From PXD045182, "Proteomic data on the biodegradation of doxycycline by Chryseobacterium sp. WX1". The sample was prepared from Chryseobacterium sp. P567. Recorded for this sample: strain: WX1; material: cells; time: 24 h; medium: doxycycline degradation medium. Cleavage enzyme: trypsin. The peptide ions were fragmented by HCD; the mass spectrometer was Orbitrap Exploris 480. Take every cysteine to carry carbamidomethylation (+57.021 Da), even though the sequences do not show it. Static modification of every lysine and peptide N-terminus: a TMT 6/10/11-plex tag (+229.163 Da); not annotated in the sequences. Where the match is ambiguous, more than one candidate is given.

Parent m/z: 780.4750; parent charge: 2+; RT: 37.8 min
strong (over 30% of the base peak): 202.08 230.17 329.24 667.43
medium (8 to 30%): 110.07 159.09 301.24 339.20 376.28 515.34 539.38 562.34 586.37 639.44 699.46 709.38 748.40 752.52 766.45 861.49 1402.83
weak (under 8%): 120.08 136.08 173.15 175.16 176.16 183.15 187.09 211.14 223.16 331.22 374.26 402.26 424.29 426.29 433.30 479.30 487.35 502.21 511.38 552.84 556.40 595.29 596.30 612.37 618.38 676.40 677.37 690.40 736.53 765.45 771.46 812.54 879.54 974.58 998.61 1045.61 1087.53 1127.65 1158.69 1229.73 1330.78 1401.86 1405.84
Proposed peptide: TALAILADEGK - 0.99
Mods: only the fixed ones
Molecular formula: C64[13C]8H124N14[15N]2O21
Error: +1.2 ppm
Explained intensity: 31%
Cleavages seen: 10 of 10
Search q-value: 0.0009
Neutral mass: 1558.935 Da
Peptide ends: one end was not made by the enzyme
Order taken from the database: none
Ion assignments: 230.17 intact tag; 586.37 b4+; 376.28 y1+; 861.49 y6+; 748.40 y5+; 699.46 b5+; 515.34 b3+; 562.34 y3+; 433.30 y2+; 974.58 y7+; 402.26 b2+; 812.54 b6+; 1045.61 y8+; 677.37 y4+; 998.61 b8+; 1229.73 y10+; 331.22 b1+; 771.46 precursor-H2O++; 1158.69 y9+; 1127.65 b9+; 374.26 a2+; 487.35 a3+